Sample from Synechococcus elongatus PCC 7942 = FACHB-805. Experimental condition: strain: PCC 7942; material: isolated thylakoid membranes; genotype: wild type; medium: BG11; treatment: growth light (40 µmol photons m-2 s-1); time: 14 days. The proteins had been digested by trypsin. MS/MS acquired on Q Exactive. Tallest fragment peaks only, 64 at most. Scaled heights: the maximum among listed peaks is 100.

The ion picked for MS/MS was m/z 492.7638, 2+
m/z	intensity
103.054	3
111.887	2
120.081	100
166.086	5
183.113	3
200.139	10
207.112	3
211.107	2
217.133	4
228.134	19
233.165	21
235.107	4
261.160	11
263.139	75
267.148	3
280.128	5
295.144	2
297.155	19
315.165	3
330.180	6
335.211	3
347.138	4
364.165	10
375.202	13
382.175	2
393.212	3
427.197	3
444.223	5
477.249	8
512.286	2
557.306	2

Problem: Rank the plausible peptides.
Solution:
* FLNLSFPF | 0.90

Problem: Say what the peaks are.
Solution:
immonium F	120.08
y1+	166.09
int. LN-CO	200.14
int. SF-CO	207.11
int. LN	228.13
a2+	233.17
int. SF	235.11
b2+	261.16
y2+	263.14
int. NLS-H2O	297.16
int. NLS	315.17
b3+	375.20
b5-H2O+	557.31